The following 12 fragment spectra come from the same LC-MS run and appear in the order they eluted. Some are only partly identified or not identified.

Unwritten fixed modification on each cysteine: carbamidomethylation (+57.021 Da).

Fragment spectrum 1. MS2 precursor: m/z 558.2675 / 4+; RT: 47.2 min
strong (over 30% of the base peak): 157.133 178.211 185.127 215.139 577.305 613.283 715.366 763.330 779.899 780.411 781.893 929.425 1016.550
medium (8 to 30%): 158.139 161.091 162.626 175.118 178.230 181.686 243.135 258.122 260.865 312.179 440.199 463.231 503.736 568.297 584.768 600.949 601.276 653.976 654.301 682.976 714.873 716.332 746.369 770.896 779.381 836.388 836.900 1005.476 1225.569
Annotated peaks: y1 175.118; y2 312.179; y6 763.330; y7 1005.476; y8++ 584.768; y9++ 613.283; y12++ 836.388; y13+++ 600.949; y14++ 929.425; b2 185.127; b11 1225.569; a2 157.133; GYK(+114.04) internal 463.231
Rank 1: ALSTGEK(+114.04)GFGYK(+114.04)GSCFHR
Match probability: 85%
Lower-ranked matches: none in contention
Modified residues: a diglycine remnant of ubiquitin on K7 and a diglycine remnant of ubiquitin on K12
Protein match: Peptidyl-prolyl cis-trans isomerase A (PPIA, P62937)
Taxon: Homo sapiens

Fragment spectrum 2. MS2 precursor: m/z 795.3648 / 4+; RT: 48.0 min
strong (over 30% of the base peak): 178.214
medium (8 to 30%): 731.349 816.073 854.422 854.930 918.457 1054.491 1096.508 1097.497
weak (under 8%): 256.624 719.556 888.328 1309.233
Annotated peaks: y15++ 854.422; y17++ 918.457; y21++ 1096.508; y21+++ 731.349; b9 888.328; y15++ 13C 854.930
Rank 1: MEEESGAPGVPSGN(+0.98)GAPGPK(+114.04)GEGERPAQNEK
Match probability: 55%
Lower-ranked matches: none in contention

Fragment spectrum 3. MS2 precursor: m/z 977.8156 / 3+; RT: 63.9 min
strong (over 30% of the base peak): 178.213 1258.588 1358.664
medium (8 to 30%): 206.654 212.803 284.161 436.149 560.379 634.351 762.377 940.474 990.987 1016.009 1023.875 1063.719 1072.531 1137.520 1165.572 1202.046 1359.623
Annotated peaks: y10 1165.572; y13++ 762.377; y15++ 940.474; y16++ 990.987; y17++ 1072.531; y20++ 1258.588; y22++ 1358.664; b3-H2O 284.161
Rank 1: LTSLNEEYTK(+114.04)NKTEYEEAQDAIVK with an M+1 precursor
Match probability: 70%
Lower-ranked matches: LTSLNEEYTKNK(+114.04)TEYEEAQDAIVK with an M+1 precursor (15%)
These differ only in where the modification sits.
Protein match: DNA mismatch repair protein Msh2 (MSH2, P43246)
Taxon: Homo sapiens

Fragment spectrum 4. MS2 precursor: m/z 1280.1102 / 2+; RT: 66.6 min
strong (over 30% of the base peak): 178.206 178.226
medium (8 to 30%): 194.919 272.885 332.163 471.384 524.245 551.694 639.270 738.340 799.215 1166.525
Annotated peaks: y4 524.245; y5 639.270; y6 738.340; y9 1166.525; b3 332.163
Rank 1: M(+15.99)AIQTQQSK(+114.04)FVNWQVDGEYR with an M+1 precursor
Match probability: 90%
Lower-ranked matches: none in contention
Modified residues: oxidation on M1 and a diglycine remnant of ubiquitin on K9
Protein match: Mitochondrial import receptor subunit TOM40 homolog (TOMM40, O96008)
Taxon: Homo sapiens

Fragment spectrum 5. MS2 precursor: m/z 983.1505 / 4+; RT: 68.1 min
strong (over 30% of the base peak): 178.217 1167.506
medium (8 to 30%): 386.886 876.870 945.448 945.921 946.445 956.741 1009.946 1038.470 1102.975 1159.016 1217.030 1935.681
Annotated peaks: y16++ 1009.946; y17++ 1038.470; y18++ 1102.975; y19++ 1167.506; y20++ 1217.030
Rank 1: EEIQDEEDDDDYVEEGEEEEEEEEGGLRGEK(+114.04)R with an M+1 precursor
Match probability: 60%
Lower-ranked matches: none in contention

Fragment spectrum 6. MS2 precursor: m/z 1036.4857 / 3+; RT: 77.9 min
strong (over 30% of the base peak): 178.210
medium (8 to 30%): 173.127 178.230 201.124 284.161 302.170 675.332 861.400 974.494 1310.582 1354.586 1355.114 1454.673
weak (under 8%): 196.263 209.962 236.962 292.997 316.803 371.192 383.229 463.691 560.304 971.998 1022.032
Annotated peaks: y5 560.304; y6 675.332; y7 861.400; y8 974.494; y24++ 1310.582; b2 201.124; b3 302.170; b3-H2O 284.161; b4-H2O 383.229; a2 173.127
Rank 1: TVTVSPDGSLCASGGK(+114.04)DGQAMLWDLNEGK
Match probability: 90%
Lower-ranked matches: none in contention
Modified residues: a diglycine remnant of ubiquitin on K16
Protein match: Small ribosomal subunit protein RACK1 (RACK1, P63244)
Taxon: Homo sapiens

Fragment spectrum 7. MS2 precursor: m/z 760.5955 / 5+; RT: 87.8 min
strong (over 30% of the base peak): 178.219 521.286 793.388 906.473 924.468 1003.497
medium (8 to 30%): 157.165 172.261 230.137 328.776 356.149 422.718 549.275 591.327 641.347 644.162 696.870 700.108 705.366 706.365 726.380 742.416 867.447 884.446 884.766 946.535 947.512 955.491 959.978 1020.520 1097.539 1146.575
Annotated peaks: y4 591.327; y5 706.365; y6 793.388; y7 906.473; y16++ 924.468; y17++ 959.978; y18++ 1003.497; b7 742.416; b10 1097.539; b10++ 549.275; b12++ 641.347; b13++ 705.366; PEE internal 356.149
Rank 1: QSKPVTTPEEIAQVATISAN(+0.98)GDKEIGNIISDAMK(+114.04)K
Match probability: 55%
Lower-ranked matches: QSKPVTTPEEIAQVATISANGDKEIGN(+0.98)IISDAMK(+114.04)K (35%)
Protein match: 60 kDa heat shock protein, mitochondrial (HSPD1, P10809)
Taxon: Homo sapiens

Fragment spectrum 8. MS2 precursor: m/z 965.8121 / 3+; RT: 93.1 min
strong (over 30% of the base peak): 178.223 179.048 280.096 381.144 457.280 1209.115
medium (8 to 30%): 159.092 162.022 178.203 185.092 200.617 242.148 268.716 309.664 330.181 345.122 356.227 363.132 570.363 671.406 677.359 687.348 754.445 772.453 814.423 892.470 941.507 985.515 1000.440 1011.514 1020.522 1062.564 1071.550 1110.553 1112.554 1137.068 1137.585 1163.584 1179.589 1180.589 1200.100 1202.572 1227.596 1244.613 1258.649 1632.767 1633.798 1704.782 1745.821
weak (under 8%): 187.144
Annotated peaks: y1 179.048; y2 280.096; y3 381.144; b3 457.280; b4 570.363; b5 671.406; b6 772.453; b16++ 941.507; b18++ 1020.522; y3-H2O 363.132; b6-H2O 754.445; b19-NH3++ 1062.564; b22-NH3++ 1200.100; a2 187.144; LK(+114.04) internal 356.227
Rank 1: TLK(+114.04)LTTPTYGDLNHLVSATMSGVTTC
Match probability: 90%
Lower-ranked matches: none in contention
Modified residues: a diglycine remnant of ubiquitin on K3

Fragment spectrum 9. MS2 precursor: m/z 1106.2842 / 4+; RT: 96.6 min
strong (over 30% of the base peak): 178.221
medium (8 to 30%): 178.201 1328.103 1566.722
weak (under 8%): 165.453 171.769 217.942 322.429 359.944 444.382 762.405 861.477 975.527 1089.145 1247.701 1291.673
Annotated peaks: y7 762.405; y8 861.477; y22++ 1328.103
Rank 1: QFNKPLFSASGLPTMFPMTDCCFSPDDK(+114.04)LIVTGTSIQR with an M+1 precursor
Match probability: 40%
Lower-ranked matches: QFNK(+114.04)PLFSASGLPTMFPMTDCCFSPDDKLIVTGTSIQR with an M+1 precursor (15%)
These differ only in where the modification sits.

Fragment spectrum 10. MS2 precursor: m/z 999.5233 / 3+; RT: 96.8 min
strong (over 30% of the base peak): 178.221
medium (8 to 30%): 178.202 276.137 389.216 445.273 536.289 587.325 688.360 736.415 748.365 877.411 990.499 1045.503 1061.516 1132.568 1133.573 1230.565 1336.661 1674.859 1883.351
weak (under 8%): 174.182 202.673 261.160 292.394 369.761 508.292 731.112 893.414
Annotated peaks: y4 445.273; y7 748.365; y8 877.411; y9 990.499; y10 1061.516; y11 1132.568; y13 1336.661; y16 1674.859; b2 261.160; b3 389.216; b4 536.289; b6 736.415; a4 508.292; QF internal 276.137; y11 13C 1133.573
Rank 1: FLQFVTGTSK(+114.04)VPLQGFAALEGMN(+0.98)GIQK
Match probability: 65%
Lower-ranked matches: none in contention

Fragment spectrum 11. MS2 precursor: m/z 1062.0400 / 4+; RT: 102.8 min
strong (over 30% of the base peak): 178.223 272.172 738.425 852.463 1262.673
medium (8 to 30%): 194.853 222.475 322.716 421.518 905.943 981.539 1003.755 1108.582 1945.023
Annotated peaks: y2 272.172; y6 738.425; y7 852.463; y9 1108.582; y21++ 1262.673
Rank 1: QALDKLN(+0.98)GFQLENFTLK(+114.04)VAYIPDEMAAQQNPLQQPR with an M+1 precursor
Match probability: 45%
Lower-ranked matches: QALDKLNGFQLEN(+0.98)FTLK(+114.04)VAYIPDEMAAQQNPLQQPR with an M+1 precursor (10%)

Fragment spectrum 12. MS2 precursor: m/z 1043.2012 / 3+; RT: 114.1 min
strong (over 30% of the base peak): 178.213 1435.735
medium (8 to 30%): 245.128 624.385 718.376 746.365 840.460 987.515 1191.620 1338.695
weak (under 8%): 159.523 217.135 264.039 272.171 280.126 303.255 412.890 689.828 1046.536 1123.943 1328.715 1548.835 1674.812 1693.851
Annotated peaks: y2 272.171; y6 624.385; y8 840.460; y9 987.515; y11 1191.620; y12 1338.695; y13 1435.735; y13++ 718.376; y14 1548.835; b11-NH3++ 689.828; b12-NH3++ 746.365; PF-CO internal 217.135; PF internal 245.128
Rank 1: QLDSYK(+114.04)N(+0.98)GFLNLALPFFGFSEPLAAPR
Match probability: 70%
Lower-ranked matches: QLDSYK(+114.04)NGFLN(+0.98)LALPFFGFSEPLAAPR (15%)
Protein match: Ubiquitin-like modifier-activating enzyme 1 (UBA1, P22314)
Taxon: Homo sapiens

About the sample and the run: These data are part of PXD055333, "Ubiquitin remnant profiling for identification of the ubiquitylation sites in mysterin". In terms of species, the sample is from Homo sapiens. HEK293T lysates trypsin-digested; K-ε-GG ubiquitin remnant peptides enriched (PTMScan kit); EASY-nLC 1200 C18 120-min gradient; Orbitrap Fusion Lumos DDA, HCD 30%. Recorded for this sample: strain: HEK293T; material: cells; genotype: mysterin RING finger mutant (H4014N) overexpression; extract: K-ε-GG ubiquitin remnant peptide enrichment. Digest: trypsin. Spectra were acquired by HCD fragmentation; the instrument was Orbitrap Fusion Lumos.